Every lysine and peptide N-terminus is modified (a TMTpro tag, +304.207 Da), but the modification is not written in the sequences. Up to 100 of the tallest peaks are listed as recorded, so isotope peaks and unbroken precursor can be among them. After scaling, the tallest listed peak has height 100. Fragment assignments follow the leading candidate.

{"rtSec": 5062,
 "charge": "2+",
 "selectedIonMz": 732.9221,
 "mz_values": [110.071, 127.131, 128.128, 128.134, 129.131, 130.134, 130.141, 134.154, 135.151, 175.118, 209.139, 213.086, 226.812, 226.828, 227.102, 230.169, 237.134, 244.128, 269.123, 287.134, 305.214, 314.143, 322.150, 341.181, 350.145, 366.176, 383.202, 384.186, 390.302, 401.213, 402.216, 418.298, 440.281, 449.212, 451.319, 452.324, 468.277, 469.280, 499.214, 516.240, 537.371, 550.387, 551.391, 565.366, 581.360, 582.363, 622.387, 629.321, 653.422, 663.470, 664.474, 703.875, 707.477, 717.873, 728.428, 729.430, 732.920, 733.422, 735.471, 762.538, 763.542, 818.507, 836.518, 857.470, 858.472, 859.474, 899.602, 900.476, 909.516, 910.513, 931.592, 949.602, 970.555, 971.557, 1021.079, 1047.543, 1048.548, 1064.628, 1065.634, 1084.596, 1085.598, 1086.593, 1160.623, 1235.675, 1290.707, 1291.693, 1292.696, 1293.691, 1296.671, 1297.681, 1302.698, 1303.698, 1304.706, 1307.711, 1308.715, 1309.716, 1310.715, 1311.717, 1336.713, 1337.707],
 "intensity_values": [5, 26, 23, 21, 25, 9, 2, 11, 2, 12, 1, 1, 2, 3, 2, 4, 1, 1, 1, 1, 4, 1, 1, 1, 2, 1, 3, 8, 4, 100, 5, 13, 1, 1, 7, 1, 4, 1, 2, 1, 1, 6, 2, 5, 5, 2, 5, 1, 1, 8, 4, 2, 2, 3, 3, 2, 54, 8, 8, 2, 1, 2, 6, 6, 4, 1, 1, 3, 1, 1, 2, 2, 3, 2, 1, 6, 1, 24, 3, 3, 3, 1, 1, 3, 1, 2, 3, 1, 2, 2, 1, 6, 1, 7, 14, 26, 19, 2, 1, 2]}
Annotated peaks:
401.213	y3
732.920	prec 2+
127.131	tag reporter
129.131	tag reporter
1064.628	b7
128.128	tag reporter
128.134	tag reporter
418.298	b1
175.118	y1
134.154	tag reporter
130.134	tag reporter
733.422	prec 2+ isotope
735.471	b4
384.186	y3-NH3
1047.543	y9
836.518	b5
402.216	y3 isotope
622.387	b3
565.366	b2
390.302	a1
305.214	cleaved tag
900.476	y8
383.202	y3-H2O
1065.634	b7 isotope
818.507	b5-H2O
499.214	y4-NH3
227.102	internal PE
949.602	b6
707.477	a4
135.151	tag reporter
130.141	tag reporter
931.592	b6-H2O
516.240	y4
537.371	a2
629.321	y5
1048.548	y9 isotope
287.134	y2-NH3
213.086	internal DP
Best candidate: LFGLTIDPER [confident]
Calculated monoisotopic mass: 1463.8309 Da
Measured neutral mass: 1463.830 Da
Likely co-fragmented peptide: YIFELNPDHVLVK (3+, m/z 732.43): y1 451.319, y2 550.387, b2 581.360, y3 663.470, b3 728.428, y4 762.538, b4 857.470, y5 899.602, b5 970.555, b6 1084.596, b8 1296.671

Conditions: Digest: trypsin. Spectrometer: Orbitrap Fusion Lumos.